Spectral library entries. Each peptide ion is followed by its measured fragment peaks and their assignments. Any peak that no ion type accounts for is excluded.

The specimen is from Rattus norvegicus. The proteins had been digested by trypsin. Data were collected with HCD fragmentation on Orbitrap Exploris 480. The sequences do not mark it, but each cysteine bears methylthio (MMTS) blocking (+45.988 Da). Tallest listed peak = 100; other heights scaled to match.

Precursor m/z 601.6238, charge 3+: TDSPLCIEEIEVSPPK
<pre>
129.102 <19%> "y1-H2O"
130.087 <17%> "y1-NH3"
147.113 <38%> "y1"
189.089 <12%> "a2"
217.081 <22%> "b2"
244.163 <30%> "y2"
341.219 <100%> "y3"
428.250 <37%> "y4"
514.260 <11%> "b5"
527.323 <18%> "y5"
656.362 <48%> "y6"
663.247 <20%> "b6"
769.448 <33%> "y7"
898.502 <26%> "y8"
1027.535 <21%> "y9"
</pre>
Assignment confidence: almost certain, 99%

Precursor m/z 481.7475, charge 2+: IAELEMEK
<pre>
129.102 <44%> "y1-H2O"
130.086 <24%> "y1-NH3"
147.113 <52%> "y1"
157.133 <50%> "a2"
185.129 <42%> "b2"
407.198 <14%> "y3"
536.240 <9%> "y4"
649.322 <24%> "y5"
778.364 <64%> "y6"
849.404 <100%> "y7"
</pre>
Assignment confidence: almost certain, 98%

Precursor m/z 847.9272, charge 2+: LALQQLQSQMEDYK
<pre>
129.102 <11%> "y1-H2O"
130.086 <9%> "y1-NH3"
136.075 <8%> "Imm-Y"
147.113 <25%> "y1"
157.133 <26%> "a2"
185.128 <72%> "b2"
242.150 <61%> "LQ internal"
257.124 <19%> "QQ internal"
298.212 <24%> "b3"
310.176 <38%> "y2"
313.188 <13%> "ALQ internal"
370.208 <29%> "LQQ internal"
409.245 <8%> "b4-NH3"
425.203 <24%> "y3"
426.272 <23%> "b4"
441.249 <9%> "ALQQ internal"
483.292 <7%> "LQQL internal"
537.304 <16%> "b5-NH3"
554.245 <20%> "y4"
554.334 <27%> "b5"
667.411 <16%> "b6"
685.286 <31%> "y5"
690.316 <26%> "y11-H2O++"
699.317 <9%> "y11++"
755.862 <8%> "y12++"
813.344 <19%> "y6"
839.408 <7%> "precursor-NH3++"
900.375 <90%> "y7"
1011.409 <38%> "y8-NH3"
1028.435 <81%> "y8"
1141.520 <100%> "y9"
1251.571 <10%> "y10-H2O"
1252.554 <41%> "y10-NH3"
1269.577 <76%> "y10"
1380.612 <25%> "y11-NH3"
1397.638 <28%> "y11"
1510.723 <11%> "y12"
</pre>
Assignment confidence: almost certain, 99%